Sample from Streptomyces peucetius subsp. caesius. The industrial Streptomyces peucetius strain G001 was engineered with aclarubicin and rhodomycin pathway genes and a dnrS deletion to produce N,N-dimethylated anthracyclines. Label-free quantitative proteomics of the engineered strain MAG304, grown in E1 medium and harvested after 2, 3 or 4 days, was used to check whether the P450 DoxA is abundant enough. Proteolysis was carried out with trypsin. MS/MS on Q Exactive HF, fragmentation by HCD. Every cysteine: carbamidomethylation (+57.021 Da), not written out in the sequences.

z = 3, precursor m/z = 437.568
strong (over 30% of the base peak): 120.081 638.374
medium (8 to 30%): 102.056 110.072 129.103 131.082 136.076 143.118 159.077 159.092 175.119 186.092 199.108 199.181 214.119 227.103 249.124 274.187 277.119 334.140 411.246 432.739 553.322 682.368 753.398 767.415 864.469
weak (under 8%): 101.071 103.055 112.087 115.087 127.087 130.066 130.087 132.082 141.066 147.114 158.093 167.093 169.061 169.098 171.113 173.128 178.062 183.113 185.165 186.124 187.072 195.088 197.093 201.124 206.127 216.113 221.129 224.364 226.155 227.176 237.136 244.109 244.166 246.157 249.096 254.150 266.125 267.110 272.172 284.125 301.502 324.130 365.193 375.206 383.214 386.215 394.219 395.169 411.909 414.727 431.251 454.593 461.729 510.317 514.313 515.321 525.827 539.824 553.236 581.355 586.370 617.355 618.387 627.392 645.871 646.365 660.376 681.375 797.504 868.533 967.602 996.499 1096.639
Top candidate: FEGLPEGAVHVR
Assignment confidence: secure
Modifications: none
Chemical formula: C59H91N17O17
Theoretical neutral mass: 1309.6779 Da
Cleavages seen: 10 of 11
Neutral mass: 1309.682 Da
Stretches of unproven order: F1-E2
Peaks accounted for: 102.056 is imm. E; 110.072 is imm. H; 112.087 is imm. R-NH3; 120.081 is imm. F; 143.118 is internal-GL-CO; 158.093 is y1-NH3; 159.077 is internal-EG-CO; 169.061 is internal-EG-H2O; 171.113 is internal-GL; 175.119 is y1; 187.072 is internal-EG; 199.108 is internal-PE-CO; 206.127 is y3 2+; 227.103 is internal-PE; 237.136 is internal-VH; 249.124 is a2; 274.187 is y2; 277.119 is b2; 284.125 is internal-PEG; 334.140 is b3; 365.193 is internal-GAVH; 375.206 is y7-H2O 2+; 394.219 is y3-NH3; 411.246 is y3; 432.739 is y8 2+; 510.317 is y4; 581.355 is y5; 638.374 is y6; 767.415 is y7; 864.469 is y8
Probable second peptide in the scan: LLSAAGHEVAGIIRNPK, charge 4, m/z 437.26; its peaks: 147.114 is y1; 227.176 is b2; 244.166 is y2; 514.313 is y4; 627.392 is y5; 797.504 is y7; 868.533 is y8; 967.602 is y9